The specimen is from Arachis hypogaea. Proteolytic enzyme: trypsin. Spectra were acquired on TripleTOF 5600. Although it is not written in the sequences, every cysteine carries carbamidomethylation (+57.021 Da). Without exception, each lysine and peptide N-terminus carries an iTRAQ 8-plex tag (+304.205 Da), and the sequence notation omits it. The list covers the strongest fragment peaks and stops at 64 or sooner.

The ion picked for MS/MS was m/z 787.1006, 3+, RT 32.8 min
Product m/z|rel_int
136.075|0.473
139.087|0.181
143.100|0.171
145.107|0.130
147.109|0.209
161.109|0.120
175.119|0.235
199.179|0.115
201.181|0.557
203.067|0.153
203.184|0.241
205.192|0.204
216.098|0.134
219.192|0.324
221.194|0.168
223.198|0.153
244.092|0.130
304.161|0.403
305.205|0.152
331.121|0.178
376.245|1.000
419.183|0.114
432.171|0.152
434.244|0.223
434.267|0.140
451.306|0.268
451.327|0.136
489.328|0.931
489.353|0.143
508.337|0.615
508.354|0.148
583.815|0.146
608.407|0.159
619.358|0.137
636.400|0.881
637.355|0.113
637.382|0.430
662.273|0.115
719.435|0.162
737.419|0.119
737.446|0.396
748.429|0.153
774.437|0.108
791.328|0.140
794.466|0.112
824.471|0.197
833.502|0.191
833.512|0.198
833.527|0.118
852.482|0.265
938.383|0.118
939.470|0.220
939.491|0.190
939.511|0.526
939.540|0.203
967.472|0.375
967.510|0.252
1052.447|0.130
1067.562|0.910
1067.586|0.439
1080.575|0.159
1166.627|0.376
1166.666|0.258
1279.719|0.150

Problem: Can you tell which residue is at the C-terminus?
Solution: Lysine, i.e. K.

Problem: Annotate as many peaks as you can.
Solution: 451.33 (y1), 508.34 (y2), 637.38 (y3), 852.48 (y5), 967.51 (y6), 1080.58 (y7), 376.25 (b1), 489.33 (b2), 636.40 (b3), 737.45 (b4), 824.47 (b5), 939.51 (b6), 1067.56 (b7), 1166.63 (b8), 1279.72 (b9), 619.36 (y3-H2O), 748.43 (y4-NH3), 719.44 (b4-H2O), 608.41 (a3), 203.07 (int(SD)), 216.10 (int(SQ)), 244.09 (int(DQ)), 331.12 (int(SDQ)), 432.17 (int(TSDQ))

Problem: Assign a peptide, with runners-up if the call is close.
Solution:
1) ALFTSDQVLLDSQEGK - 0.99

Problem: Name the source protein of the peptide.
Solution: Peroxidase (Ahy_Scaffold1g107154, A0A444WUN0), residues 260 to 275.

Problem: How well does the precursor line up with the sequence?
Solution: Theory gives m/z 787.1037; the error is then -3.9 ppm.